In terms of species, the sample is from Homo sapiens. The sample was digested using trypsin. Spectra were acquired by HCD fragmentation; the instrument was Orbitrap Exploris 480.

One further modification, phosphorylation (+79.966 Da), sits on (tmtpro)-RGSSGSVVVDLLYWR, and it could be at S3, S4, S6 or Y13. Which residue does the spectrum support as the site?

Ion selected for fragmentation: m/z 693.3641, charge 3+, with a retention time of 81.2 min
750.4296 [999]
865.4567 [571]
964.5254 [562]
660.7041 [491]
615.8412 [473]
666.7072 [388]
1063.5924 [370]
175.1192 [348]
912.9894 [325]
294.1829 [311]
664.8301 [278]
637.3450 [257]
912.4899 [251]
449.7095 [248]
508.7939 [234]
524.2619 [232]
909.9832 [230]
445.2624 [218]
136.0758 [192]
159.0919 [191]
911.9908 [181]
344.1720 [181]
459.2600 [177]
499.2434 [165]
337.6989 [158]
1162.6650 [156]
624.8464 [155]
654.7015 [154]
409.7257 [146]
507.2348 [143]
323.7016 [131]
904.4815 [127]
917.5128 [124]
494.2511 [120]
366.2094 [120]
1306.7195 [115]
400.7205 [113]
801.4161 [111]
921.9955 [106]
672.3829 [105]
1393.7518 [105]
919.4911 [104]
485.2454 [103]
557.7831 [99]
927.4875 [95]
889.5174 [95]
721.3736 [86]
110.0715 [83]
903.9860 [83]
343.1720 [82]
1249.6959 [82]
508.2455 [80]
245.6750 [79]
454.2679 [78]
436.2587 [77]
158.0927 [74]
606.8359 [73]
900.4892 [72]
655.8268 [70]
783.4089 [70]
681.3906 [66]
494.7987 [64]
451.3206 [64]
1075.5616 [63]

It is S3, and not S4, that fits b3^2 at 343.1720 and y12 at 1393.7518. With the modification on S3 there is a fit to b3^2 at 343.1720, y11 at 1306.7195 and y12 at 1393.7518; with it on S6 there is not. The ion evidence from y5 at 750.4296, y6 at 865.4567 and y7 at 964.5254 matches a modified S3 and not a modification on Y13. (tmtpro)-RGS(ph)SGSVVVDLLYWR, modified at S3.

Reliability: 98%
Peak identities: 175.1192 is y1, 524.2619 is y3, 637.3450 is y4, 750.4296 is y5, 865.4567 is y6, 964.5254 is y7, 1063.5924 is y8, 1162.6650 is y9, 1249.6959 is y10, 1306.7195 is y11, 1393.7518 is y12, 343.1720 is b3^2, 508.2455 is b7^2, 557.7831 is b8^2, 664.8301 is b10^2, 721.3736 is b11^2, 158.0927 is y1-NH3, 344.1720 is y2-NH3, 507.2348 is y3-NH3, 294.1829 is b3-H3PO4^2, 337.6989 is b4-H3PO4^2, 366.2094 is b5-H3PO4^2, 409.7257 is b6-H3PO4^2, 449.7095 is b6-H2O^2, 917.5128 is b7-H3PO4, 459.2600 is b7-H3PO4^2, 499.2434 is b7-H2O^2, 508.7939 is b8-H3PO4^2, 615.8412 is b10-H3PO4^2, 655.8268 is b10-H2O^2, 672.3829 is b11-H3PO4^2, 660.7041 is p-H3PO4^3, 136.0758 is immonium Y, 159.0919 is immonium W